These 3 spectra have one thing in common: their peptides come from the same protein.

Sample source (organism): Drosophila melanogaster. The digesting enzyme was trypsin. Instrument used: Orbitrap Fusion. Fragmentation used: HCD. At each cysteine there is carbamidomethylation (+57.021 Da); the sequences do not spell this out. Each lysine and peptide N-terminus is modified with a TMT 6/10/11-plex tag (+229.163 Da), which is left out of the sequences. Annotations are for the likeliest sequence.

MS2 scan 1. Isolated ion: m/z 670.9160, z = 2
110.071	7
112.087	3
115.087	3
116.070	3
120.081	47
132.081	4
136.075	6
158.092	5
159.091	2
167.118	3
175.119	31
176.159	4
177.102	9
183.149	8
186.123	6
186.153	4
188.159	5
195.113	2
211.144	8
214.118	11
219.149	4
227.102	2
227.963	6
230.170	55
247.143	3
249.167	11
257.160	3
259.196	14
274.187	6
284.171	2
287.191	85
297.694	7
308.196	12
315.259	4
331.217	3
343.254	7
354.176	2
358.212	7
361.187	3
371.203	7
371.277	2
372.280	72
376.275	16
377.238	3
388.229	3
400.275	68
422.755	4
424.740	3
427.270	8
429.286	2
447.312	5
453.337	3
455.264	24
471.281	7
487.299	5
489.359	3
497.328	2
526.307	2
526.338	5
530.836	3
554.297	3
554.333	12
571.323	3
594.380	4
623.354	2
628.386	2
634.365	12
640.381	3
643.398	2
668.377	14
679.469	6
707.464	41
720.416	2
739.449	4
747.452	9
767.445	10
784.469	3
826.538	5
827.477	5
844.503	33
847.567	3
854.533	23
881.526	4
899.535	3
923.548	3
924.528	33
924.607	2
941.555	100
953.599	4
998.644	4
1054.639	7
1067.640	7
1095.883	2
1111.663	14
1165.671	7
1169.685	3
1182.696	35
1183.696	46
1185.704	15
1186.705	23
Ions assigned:
mz,ion
175.119,y1
274.187,y2
388.229,y3
487.299,y4
634.365,y5
747.452,y6
844.503,y7
422.755,y7++
941.555,y8
471.281,y8++
1054.639,y9
287.191,b1
400.275,b2
497.328,b3
594.380,b4
707.464,b5
854.533,b6
953.599,b7
1067.640,b8
158.092,y1-NH3
257.160,y2-NH3
371.203,y3-NH3
827.477,y7-NH3
924.528,y8-NH3
259.196,a1
372.280,a2
679.469,a5
826.538,a6
167.118,int. PP-CO
183.149,int. IP-CO
186.123,int. VN-CO
195.113,int. PP
211.144,int. IP
214.118,int. VN
219.149,int. FV-CO
247.143,int. FV
308.196,int. IPP
358.212,int. PLF
361.187,int. FVN
455.264,int. PPLF
554.333,int. PPLFV
571.323,int. PLFVN
668.377,int. PPLFVN
112.087,immonium R-NH3
120.081,immonium F
230.170,whole tag
Best hit: GIPPLFVNVR
Chance of being right: 99%

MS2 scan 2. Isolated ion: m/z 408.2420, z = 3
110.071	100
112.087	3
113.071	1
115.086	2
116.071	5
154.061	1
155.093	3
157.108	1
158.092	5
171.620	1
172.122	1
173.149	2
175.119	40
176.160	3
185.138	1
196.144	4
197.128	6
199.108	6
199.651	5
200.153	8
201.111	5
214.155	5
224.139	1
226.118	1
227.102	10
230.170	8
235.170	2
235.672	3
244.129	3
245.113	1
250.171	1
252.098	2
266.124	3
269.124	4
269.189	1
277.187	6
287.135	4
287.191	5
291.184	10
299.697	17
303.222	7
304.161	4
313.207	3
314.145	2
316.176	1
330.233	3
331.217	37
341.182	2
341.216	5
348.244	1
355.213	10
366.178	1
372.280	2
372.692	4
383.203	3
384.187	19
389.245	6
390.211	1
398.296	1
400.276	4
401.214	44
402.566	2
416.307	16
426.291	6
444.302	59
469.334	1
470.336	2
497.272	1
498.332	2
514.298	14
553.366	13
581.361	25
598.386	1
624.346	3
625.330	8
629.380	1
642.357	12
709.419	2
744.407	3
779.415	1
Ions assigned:
mz,ion
175.119,y1
304.161,y2
401.214,y3
201.111,y3++
514.298,y4
642.357,y5
779.415,y6
390.211,y6++
331.217,b1
444.302,b2
581.361,b3
291.184,b3++
709.419,b4
355.213,b4++
157.108,y1-H2O
158.092,y1-NH3
287.135,y2-NH3
383.203,y3-H2O
384.187,y3-NH3
497.272,y4-NH3
624.346,y5-H2O
625.330,y5-NH3
426.291,b2-H2O
303.222,a1
416.307,a2
553.366,a3
402.566,precursor-NH3+++
199.108,int. PE-CO
227.102,int. PE
266.124,int. HQ
110.071,immonium H
112.087,immonium R-NH3
230.170,whole tag
Best hit: TLHQIPER
Chance of being right: 99%

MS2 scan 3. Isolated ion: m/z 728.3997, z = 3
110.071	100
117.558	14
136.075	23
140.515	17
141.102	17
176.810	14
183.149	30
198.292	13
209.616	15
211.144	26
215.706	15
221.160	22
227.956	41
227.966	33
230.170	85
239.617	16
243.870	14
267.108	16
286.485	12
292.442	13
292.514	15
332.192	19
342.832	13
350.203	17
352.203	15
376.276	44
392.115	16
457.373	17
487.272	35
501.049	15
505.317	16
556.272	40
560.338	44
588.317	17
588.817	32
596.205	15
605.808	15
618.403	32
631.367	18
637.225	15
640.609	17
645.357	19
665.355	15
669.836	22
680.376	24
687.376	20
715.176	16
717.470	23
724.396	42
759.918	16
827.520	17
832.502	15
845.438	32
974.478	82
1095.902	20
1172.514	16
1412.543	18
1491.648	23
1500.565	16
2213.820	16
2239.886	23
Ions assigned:
mz,ion
376.276,y1
505.317,y2
618.403,y3
717.470,y4
487.272,b2
845.438,b5
974.478,b6
556.272,b7++
605.808,b8++
669.836,b9++
827.520,y5-H2O
110.071,immonium H
230.170,whole tag
Best hit: EQPFNEHVQQVLEK
Chance of being right: 99%

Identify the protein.
N(Alpha)-acetyltransferase 15/16, isoform A (Naa15-16, Q9VWI2).

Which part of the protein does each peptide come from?
GIPPLFVNVR (321-330), TLHQIPER (331-338), EQPFNEHVQQVLEK (730-743).

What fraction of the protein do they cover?
4%, that is 32 of 890 residues.